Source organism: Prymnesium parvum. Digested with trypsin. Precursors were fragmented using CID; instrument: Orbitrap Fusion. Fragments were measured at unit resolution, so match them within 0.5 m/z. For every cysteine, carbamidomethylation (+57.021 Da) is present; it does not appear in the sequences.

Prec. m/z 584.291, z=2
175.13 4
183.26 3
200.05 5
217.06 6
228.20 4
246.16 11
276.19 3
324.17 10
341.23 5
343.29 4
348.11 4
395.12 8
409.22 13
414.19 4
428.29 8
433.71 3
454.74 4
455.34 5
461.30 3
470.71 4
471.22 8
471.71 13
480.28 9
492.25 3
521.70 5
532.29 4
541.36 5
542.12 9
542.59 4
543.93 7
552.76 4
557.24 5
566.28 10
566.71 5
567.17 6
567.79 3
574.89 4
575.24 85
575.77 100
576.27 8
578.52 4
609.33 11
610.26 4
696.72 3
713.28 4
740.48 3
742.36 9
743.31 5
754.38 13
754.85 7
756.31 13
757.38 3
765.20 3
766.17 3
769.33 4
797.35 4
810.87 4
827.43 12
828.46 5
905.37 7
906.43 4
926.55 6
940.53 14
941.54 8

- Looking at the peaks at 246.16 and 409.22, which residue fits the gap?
  The observed gap, 163.06, agrees with the residue mass of tyrosine (Y), 163.06.

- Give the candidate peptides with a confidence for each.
    QVLAM[Oxidation]EAYAR (99%)

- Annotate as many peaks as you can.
  m/z 575.77: prec-H2O++
m/z 940.53: y8
m/z 756.31: y6
m/z 409.22: y3
m/z 827.43: y7
m/z 609.33: y5
m/z 246.16: y2
m/z 324.17: b3-NH3
m/z 742.36: b7-NH3
m/z 480.28: y4
m/z 471.22: y8++
m/z 941.54: y8 M+1
m/z 905.37: b8-NH3
m/z 341.23: b3
m/z 743.31: b7-NH3 M+1
m/z 541.36: b5-H2O
m/z 828.46: y7 M+1
m/z 610.26: y5 M+1
m/z 414.19: y7++
m/z 906.43: b8-NH3 M+1
m/z 175.13: y1
m/z 757.38: y6 M+1

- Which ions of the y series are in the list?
  y1, y2, y3, y4, y5, y6, y7 and y8.

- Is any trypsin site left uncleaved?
  No, none.

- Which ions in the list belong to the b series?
  b3.